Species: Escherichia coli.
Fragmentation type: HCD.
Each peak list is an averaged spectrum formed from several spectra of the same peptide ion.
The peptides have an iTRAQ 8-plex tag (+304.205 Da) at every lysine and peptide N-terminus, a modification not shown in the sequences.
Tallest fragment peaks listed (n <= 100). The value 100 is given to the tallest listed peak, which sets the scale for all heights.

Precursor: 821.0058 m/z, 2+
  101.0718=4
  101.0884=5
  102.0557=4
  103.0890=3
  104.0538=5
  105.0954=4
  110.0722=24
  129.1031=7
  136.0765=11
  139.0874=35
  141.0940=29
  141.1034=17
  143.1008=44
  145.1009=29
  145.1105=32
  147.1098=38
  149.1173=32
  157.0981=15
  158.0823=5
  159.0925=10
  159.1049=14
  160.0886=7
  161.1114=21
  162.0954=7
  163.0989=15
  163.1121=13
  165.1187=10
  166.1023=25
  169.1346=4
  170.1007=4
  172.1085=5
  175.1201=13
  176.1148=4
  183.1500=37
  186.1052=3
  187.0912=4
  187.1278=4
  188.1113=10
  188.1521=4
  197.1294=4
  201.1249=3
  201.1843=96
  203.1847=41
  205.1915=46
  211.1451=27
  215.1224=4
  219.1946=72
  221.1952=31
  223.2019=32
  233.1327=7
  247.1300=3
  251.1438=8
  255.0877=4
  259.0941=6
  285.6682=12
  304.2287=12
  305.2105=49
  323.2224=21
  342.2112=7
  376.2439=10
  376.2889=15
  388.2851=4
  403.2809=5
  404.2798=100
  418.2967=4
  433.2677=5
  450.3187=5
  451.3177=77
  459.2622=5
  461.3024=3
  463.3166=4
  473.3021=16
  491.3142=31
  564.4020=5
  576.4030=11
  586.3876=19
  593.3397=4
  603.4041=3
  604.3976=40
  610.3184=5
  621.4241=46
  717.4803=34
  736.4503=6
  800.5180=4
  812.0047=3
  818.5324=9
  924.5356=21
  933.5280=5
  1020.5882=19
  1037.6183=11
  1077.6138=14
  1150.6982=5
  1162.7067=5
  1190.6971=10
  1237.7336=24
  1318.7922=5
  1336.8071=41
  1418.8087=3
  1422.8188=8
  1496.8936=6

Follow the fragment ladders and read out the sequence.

Neutral mass 1639.997 Da (precursor m/z 821.0058, 2+).

y ladder (C-terminus first), start = water + proton (19.018):
y1 451.3177: +432.2999 = K(+304.21)
y2 564.4020: +113.0843 = L/I
y3 621.4241: +57.0221 = G
y4 736.4503: +115.0262 = D
y6 924.5356: +188.0853 = possibly S + T
y7 1037.6183: +113.0827 = L/I
y8 1150.6982: +113.0799 = L/I
y9 1237.7336: +87.0354 = S
Whole peptide (MH+) minus the last y ion: 403.27 = V with the terminal +304.21

Reading from the N-terminal end, the b series starts at a proton (1.007):
b1 404.2798: +403.2725 = V with the terminal +304.21
b2 491.3142: +87.0344 = S
b3 604.3976: +113.0834 = L/I
b4 717.4803: +113.0827 = L/I
b5 818.5324: +101.0521 = T
b7 1020.5882: +202.0558 = possibly D + S
b8 1077.6138: +57.0256 = G
b9 1190.6971: +113.0833 = L/I
Taking water and the last b ion from MH+ leaves 432.30 = K(+304.21)

Joining the ladders at b 818.5324 and y 736.4503: 87.03 = S

We match the spectrum to VSLITSDGIK, calculated mass 1639.997 Da. Caveat: nothing in these steps tells L from I.

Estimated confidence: high
Labelled peaks: tag ion 305.21, a1 376.29, b1 404.28, y1 451.32, a2 463.32, b2-H2O 473.30, b2 491.31, y2 564.40, a3 576.40, b3-H2O 586.39, b3 604.40, y3 621.42, b4 717.48, y4 736.45, b5-H2O 800.52, precursor-H2O^2+ 812.00, b5 818.53, y6 924.54, b7 1020.59, y7 1037.62, b8 1077.61, y8 1150.70, a9 1162.71, b9 1190.70, y9 1237.73